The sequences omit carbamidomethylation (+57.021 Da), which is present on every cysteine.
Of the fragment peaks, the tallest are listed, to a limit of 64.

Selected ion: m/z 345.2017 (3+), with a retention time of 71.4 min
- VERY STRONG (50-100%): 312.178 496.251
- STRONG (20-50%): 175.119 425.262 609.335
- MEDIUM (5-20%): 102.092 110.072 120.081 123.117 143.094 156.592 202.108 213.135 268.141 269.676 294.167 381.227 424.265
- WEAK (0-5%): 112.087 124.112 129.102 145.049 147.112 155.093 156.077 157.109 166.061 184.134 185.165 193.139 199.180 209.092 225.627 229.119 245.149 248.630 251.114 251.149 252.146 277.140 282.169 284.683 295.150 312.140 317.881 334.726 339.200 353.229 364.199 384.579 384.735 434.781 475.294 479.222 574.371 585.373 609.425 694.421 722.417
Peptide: [-17.0265]-QRIDLLHR 99%
PTMs: cyclisation to pyroglutamate on the N-terminus; Chemical formula: C45H76N16O12; Calculated monoisotopic mass: 1032.5829 Da; Mass error: +0.4 ppm; Explained intensity: 79%; Cleavages seen: 6 of 7; Neutral mass: 1032.583 Da
What each peak is: 496.251 -> b4, 312.178 -> y2, 609.335 -> b5, 175.119 -> y1, 425.262 -> y3, 156.592 -> y2^2, 110.072 -> Imm-H, 294.167 -> y2-H2O, 268.141 -> b2, 213.135 -> y3^2, 381.227 -> b3, 269.676 -> y4^2, 722.417 -> b6, 157.109 -> y1-H2O, 248.630 -> b4^2, 112.087 -> Imm-R-NH3, 295.150 -> y2-NH3, 251.114 -> b2-NH3, 251.149 -> internal LH, 694.421 -> a6, 229.119 -> internal ID, 339.200 -> precursor-H2O^3, 353.229 -> a3, 364.199 -> b3-NH3, 479.222 -> b4-NH3

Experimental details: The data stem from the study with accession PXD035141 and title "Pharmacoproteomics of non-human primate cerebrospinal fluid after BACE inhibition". organism=Macaca mulatta. Recorded for this sample: material: cerebrospinal fluid. Enzyme used for proteolysis: trypsin. Mass spectrometer Q Exactive, fragmentation HCD.